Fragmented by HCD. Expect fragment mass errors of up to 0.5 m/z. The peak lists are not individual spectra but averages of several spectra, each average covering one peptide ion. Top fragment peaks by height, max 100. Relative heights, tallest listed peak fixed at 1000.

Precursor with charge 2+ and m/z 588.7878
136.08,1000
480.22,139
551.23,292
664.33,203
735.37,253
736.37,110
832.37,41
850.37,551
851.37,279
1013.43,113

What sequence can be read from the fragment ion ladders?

The precursor sits at m/z 588.7878 with charge 2+, so the neutral mass is 1175.561 Da.

In the y series, reading runs from the C-terminus and begins at water plus a proton (19.018):
y? 480.22: +461.20 = an open gap
y? 551.23: +71.01 = A
y? 664.33: +113.10 = L/I
y? 735.37: +71.04 = A
y? 850.37: +115.00 = D
y? 1013.43: +163.06 = Y
Beyond the last y ion, up to the whole peptide (MH+): 163.14 = Y

These steps get as far as YYDALA(461.20 Da), leaving the gaps open. L stands for leucine or isoleucine, which have the same mass.

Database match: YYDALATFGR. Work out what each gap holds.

461.20 Da is TFGR, whose residues add up to 461.239.
Peptide mass: 1175.561 Da (calculated).

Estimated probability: 99%
Matched peaks: 480.22 y4 | 551.23 y5 | 664.33 y6 | 735.37 y7 | 736.37 y7 M+1 | 832.37 y8-18 | 850.37 y8 | 851.37 y8 M+1 | 1013.43 y9